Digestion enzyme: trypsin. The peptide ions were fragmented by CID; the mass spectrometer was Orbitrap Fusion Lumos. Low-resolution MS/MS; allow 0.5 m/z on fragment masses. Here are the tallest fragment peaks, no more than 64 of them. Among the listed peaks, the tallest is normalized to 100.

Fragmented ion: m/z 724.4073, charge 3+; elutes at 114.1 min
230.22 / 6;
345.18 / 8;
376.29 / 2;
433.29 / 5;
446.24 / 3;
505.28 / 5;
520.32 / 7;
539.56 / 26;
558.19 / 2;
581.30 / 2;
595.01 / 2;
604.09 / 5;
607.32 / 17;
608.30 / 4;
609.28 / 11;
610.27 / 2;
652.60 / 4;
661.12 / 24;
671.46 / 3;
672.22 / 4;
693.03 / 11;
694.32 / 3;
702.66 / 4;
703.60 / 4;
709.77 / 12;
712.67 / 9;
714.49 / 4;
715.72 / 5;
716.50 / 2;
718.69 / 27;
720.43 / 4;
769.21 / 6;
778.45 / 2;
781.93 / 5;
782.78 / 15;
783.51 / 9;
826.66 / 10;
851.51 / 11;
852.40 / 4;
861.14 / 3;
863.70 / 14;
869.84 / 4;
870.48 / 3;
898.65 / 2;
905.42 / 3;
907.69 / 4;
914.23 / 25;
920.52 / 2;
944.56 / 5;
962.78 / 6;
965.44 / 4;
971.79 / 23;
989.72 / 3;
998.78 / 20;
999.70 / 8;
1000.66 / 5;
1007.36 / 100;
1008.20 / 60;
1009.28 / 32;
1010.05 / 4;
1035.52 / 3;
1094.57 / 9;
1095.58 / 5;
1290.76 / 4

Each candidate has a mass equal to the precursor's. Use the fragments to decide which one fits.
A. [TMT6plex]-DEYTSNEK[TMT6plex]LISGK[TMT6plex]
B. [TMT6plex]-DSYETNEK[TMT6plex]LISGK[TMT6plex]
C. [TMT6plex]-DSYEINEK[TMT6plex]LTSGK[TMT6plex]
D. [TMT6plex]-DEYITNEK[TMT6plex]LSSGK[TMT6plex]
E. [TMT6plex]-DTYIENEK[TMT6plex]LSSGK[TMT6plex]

[TMT6plex]-DTYIENEK[TMT6plex]LSSGK[TMT6plex], candidate E. Matched b and y ions per candidate: 8 for A, 10 for B, 10 for C, 17 for D and 21 for E.

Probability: 99%
Marked peaks: b1 = 345.18; y1 = 376.29; y2 = 433.29; b2 = 446.24; y3 = 520.32; y6^2 = 539.56; a3 = 581.30; y4 = 607.32; y4 13C = 608.30; b3 = 609.28; b3 13C = 610.27; y8^2 = 661.12; prec-18^3 = 718.69; y5 = 720.43; y10^2 = 781.93; b9^2 = 782.78; b10^2 = 826.66; b5 = 851.51; b5 13C = 852.40; y11^2 = 863.70; b12^2 = 898.65; y12^2 = 914.23; b6 = 965.44; b7 = 1094.57; b7 13C = 1095.58